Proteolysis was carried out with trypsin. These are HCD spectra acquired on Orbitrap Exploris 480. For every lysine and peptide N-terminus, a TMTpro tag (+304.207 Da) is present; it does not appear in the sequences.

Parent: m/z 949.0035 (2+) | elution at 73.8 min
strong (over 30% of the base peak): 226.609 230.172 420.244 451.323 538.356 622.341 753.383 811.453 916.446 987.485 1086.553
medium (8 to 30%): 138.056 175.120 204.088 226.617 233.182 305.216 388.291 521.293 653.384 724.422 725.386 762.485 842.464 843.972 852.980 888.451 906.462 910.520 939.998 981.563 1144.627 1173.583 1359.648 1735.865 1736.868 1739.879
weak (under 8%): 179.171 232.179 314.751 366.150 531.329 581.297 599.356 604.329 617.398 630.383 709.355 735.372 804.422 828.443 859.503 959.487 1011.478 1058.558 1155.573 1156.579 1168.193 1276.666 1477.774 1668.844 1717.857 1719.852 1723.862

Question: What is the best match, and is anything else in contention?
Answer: DTTMYAVSADSK (very high, 99%)

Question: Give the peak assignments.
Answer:
- 987.485: b6
- 811.453: y5
- 538.356: y2
- 916.446: b5
- 420.244: b1
- 753.383: b4
- 1086.553: b7
- 451.323: y1
- 622.341: b3
- 305.216: tag ion
- 1359.648: b10
- 910.520: y6
- 981.563: y7
- 724.422: y4
- 653.384: y3
- 521.293: b2
- 888.451: a5
- 1144.627: y8
- 1173.583: b8
- 725.386: a4
- 939.998: parent-H2O++
- 604.329: b3-H2O
- 1058.558: a7
- 735.372: b4-H2O
- 1477.774: y11
- 1156.579: b8-H2O isotope
- 1155.573: b8-H2O
- 959.487: a6
- 366.150: internal MYA

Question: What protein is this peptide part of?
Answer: Mitochondrial-processing peptidase subunit alpha (Pmpca, Q9DC61), residues 146 to 157.

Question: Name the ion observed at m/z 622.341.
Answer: Peak at m/z 622.341, assigned b3: the first 3 residues (DTT), charge 1+.